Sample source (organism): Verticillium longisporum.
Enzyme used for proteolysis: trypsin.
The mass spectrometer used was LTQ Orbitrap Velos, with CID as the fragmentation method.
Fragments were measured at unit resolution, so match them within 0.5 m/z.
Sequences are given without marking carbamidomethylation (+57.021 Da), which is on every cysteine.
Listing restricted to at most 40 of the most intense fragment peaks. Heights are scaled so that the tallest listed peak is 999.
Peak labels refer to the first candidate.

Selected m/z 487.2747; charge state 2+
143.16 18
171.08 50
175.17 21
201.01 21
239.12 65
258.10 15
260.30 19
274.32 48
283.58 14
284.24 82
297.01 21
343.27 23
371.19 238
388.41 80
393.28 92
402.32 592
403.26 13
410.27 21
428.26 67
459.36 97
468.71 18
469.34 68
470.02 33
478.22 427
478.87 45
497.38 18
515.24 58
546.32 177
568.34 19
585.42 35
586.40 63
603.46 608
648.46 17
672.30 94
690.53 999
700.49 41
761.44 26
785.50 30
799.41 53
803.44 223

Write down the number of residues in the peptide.
10 amino acid residues.

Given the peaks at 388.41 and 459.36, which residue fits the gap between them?
Gap: 70.95 | Match: alanine (A) | Residue mass: 71.04

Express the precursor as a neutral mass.
Applying (m/z − 1.00728) × 2 yields 972.535 Da.

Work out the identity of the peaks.
175.17 y1 | 274.32 y2 | 388.41 y3 | 459.36 y4 | 546.32 y5 | 603.46 y6 | 690.53 y7 | 803.44 y8 | 402.32 y8++ | 171.08 b2 | 284.24 b3 | 371.19 b4 | 428.26 b5 | 515.24 b6 | 700.49 b8 | 799.41 b9 | 585.42 y6-H2O | 785.50 y8-H2O | 393.28 y8-H2O++ | 410.27 b5-H2O | 568.34 b7-H2O | 143.16 a2 | 343.27 a4 | 672.30 y7-H2O or a8 | 478.22 p-H2O++

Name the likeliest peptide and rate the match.
GIISGSANVR
Assignment confidence: confident, 99%

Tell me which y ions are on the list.
y1, y2, y3, y4, y5, y6, y7 and y8.

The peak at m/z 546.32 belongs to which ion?
m/z 546.32 represents y5, namely the last 5 residues (SANVR), charge 1+.

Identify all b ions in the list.
b2, b3, b4, b5, b6, b8 and b9.